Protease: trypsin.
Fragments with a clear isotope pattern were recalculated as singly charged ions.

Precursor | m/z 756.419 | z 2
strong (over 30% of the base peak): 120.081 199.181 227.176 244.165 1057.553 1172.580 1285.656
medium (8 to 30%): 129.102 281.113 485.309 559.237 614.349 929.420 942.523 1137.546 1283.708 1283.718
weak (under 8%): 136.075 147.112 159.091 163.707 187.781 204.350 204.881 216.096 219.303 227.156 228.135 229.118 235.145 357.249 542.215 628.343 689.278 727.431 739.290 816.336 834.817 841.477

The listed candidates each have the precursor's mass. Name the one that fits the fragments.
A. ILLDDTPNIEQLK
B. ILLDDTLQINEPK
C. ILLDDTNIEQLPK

C fits best.

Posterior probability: 99%
What each peak is: 129.102 [y1-H2O]; 147.112 [y1]; 199.181 [a2]; 216.096 [TN internal]; 227.176 [b2]; 228.135 [NI internal]; 229.118 [LD internal]; 244.165 [y2]; 357.249 [y3]; 485.309 [y4]; 614.349 [y5]; 727.431 [y6]; 841.477 [y7]; 942.523 [y8]; 1057.553 [y9]; 1172.580 [y10]; 1285.656 [y11]